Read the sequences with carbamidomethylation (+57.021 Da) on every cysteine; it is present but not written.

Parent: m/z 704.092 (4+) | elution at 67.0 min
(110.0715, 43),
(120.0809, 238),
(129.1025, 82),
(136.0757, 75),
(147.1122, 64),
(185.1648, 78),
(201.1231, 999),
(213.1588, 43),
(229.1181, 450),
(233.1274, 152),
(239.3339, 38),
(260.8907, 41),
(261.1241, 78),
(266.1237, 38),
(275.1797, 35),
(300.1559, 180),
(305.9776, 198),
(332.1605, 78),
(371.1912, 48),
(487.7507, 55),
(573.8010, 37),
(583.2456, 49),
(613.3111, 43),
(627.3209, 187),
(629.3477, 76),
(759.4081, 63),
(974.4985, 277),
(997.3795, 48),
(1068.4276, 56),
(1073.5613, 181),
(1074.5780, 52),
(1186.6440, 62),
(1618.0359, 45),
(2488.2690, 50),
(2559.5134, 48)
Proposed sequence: DLAAMDKDSFSDPYAIVSFLHQSQK (confidence 0.90)
Formula: C125H189N31O41S
Share of listed intensity explained: 83%
Bond coverage: 10 of 24
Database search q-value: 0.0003
Source protein: Dysferlin (DYSF, O75923)
Location: 1163-1187
Species: Homo sapiens
Precursor neutral mass: 2812.339 Da
Peak labels: 147.1122 y1, 627.3209 y5, 974.4985 y8, 487.7507 y8(2+), 1073.5613 y9, 1186.6440 y10, 629.3477 y11(2+), 759.4081 y13(2+), 229.1181 b2, 300.1559 b3, 371.1912 b4, 129.1025 y1-H2O, 201.1231 a2, 185.1648 internal IV-CO, 213.1588 internal IV, 233.1274 internal PY-CO, 261.1241 internal PY, 266.1237 internal HQ, 332.1605 internal PYA, 110.0715 Imm-H, 120.0809 Imm-F, 136.0757 Imm-Y

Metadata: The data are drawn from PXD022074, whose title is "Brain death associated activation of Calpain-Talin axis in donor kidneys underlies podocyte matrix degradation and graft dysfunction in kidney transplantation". The sample was prepared from Homo sapiens. The sample: run type: fraction series; material: kidney cortex biopsy, pooled; fraction: gel slice 04. The proteins had been digested by trypsin. MS instrument: Q Exactive HF.